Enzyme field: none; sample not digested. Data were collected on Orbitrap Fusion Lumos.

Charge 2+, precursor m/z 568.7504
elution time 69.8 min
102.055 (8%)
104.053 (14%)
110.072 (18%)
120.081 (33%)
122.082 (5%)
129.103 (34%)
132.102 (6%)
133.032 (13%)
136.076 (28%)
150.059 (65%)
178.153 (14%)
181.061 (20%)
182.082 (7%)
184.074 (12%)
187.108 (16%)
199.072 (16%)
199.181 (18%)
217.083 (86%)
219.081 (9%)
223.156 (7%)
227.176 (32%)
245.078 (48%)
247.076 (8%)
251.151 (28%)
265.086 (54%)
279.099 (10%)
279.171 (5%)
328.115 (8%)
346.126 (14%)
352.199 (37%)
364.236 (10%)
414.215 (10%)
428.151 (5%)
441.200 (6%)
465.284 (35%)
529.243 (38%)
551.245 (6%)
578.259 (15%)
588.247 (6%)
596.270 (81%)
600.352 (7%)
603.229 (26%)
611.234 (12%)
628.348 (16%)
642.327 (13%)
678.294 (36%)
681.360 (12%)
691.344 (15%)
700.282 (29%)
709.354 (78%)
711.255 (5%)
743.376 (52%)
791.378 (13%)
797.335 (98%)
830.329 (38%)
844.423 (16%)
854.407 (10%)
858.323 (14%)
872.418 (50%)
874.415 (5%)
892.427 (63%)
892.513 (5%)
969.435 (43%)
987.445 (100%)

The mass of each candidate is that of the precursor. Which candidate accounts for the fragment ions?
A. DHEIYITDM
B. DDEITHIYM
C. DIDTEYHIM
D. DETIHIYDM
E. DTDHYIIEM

D
Matched fragment ions of the b and y series: 4 for A, 2 for B, 2 for C, 12 for D and 4 for E.

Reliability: 0.99
Peaks accounted for: 150.059 y1 | 265.086 y2 | 428.151 y3 | 678.294 y5 | 791.378 y6 | 892.427 y7 | 245.078 b2 | 346.126 b3 | 596.270 b5 | 709.354 b6 | 872.418 b7 | 987.445 b8 | 247.076 y2-H2O | 874.415 y7-H2O | 328.115 b3-H2O | 441.200 b4-H2O | 578.259 b5-H2O | 691.344 b6-H2O | 854.407 b7-H2O | 969.435 b8-H2O | 217.083 a2 | 681.360 a6 | 844.423 a7 | 223.156 internal-IH-CO | 251.151 internal-IH | 279.099 internal-YD | 352.199 internal-TIH | 364.236 internal-IHI | 414.215 internal-HIY | 465.284 internal-TIHI | 529.243 internal-HIYD | 102.055 E immonium | 104.053 M immonium | 110.072 H immonium | 136.076 Y immonium